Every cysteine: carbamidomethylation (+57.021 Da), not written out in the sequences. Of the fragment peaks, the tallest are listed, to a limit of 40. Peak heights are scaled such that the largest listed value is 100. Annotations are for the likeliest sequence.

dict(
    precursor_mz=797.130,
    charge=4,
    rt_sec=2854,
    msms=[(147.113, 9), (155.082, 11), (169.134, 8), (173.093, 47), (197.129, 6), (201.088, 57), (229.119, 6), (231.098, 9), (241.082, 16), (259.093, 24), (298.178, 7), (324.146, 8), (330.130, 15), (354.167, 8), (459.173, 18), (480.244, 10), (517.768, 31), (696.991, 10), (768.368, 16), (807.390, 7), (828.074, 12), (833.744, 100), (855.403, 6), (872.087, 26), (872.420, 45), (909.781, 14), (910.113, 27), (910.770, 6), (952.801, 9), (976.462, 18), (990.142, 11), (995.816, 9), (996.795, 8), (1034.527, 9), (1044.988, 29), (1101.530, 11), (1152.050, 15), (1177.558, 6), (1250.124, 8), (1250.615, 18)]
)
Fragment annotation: 147.11: y1 | 169.13: internal PV-CO | 173.09: a2 | 197.13: internal PV | 201.09: b2 | 229.12: internal LD | 231.10: internal TE | 241.08: internal EE-H2O | 259.09: internal EE | 298.18: internal PVT | 330.13: b3 | 459.17: b4 | 480.24: y4 | 517.77: y9++ | 696.99: y18+++ | 768.37: y20+++ | 807.39: y7 | 833.74: y22+++ | 855.40: y15++ | 872.09: y23+++ | 872.42: y23+++ iso1 | 909.78: y24+++ | 910.11: y24+++ iso1 | 952.80: y25+++ | 976.46: y17++ | 995.82: y26+++ | 1034.53: y9 | 1044.99: y18++ | 1101.53: y19++ | 1152.05: y20++ | 1250.12: y22++ | 1250.62: y22++ iso1
Best candidate: AEEELDPVTLHNQALMNMDARPTEGFEK (99%)
Modifications: none
Elemental formula: C135H213N37O48S2
Bonds covered: 14 of 27
Order not shown by the fragments: A1-E2, P7-V8, N12-Q13, A14-D19, A20-R21, P22-E24, G25-E27

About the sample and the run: Species sampled: Homo sapiens. Protease: trypsin. The data were collected using HCD fragmentation.